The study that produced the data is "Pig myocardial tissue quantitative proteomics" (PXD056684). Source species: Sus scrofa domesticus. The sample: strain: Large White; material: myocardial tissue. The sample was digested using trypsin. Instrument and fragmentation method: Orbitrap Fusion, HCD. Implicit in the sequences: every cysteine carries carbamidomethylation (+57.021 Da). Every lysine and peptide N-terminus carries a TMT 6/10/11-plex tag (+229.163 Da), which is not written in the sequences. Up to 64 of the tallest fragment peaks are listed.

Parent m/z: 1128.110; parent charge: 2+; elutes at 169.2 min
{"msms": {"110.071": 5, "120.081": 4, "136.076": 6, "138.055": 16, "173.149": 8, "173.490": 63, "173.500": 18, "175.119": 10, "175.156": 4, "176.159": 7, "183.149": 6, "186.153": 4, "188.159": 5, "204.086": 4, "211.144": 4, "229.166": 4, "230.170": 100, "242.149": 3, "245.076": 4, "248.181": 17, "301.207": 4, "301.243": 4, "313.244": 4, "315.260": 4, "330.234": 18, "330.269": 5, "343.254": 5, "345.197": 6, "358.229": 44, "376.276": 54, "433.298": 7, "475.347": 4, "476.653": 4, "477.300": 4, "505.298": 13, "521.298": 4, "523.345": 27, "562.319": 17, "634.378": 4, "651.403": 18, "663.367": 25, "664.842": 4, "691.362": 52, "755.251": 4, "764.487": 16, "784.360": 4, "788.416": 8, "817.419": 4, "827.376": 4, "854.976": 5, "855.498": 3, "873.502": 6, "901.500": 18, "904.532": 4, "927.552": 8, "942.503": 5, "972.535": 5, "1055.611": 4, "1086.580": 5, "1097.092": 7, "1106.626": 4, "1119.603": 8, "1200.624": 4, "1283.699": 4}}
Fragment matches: 120.08: imm(F); 136.08: imm(Y); 183.15: internal PL-CO; 211.14: internal PL; 230.17: cleaved tag; 242.15: internal LQ; 330.23: a1; 358.23: b1; 376.28: y1; 477.30: a2; 505.30: b2; 523.35: y2; 562.32: b3; 634.38: y3-NH3; 651.40: y3; 663.37: a4; 691.36: b4; 764.49: y4; 788.42: b5; 873.50: a6; 901.50: b6; 927.55: y5; 972.54: b7; 1055.61: y6; 1086.58: b8; 1119.60: parent-NH3^2; 1200.62: b9; 1283.70: y8
Likeliest peptide: QFGEPLANNQYLQFK, probability 99%
Mods: only the fixed ones; Elemental formula: C99[13C]8H161N23[15N]2O28; Explained intensity: 64%; Protein's organism: Sus scrofa; Residues whose order the peaks leave open: none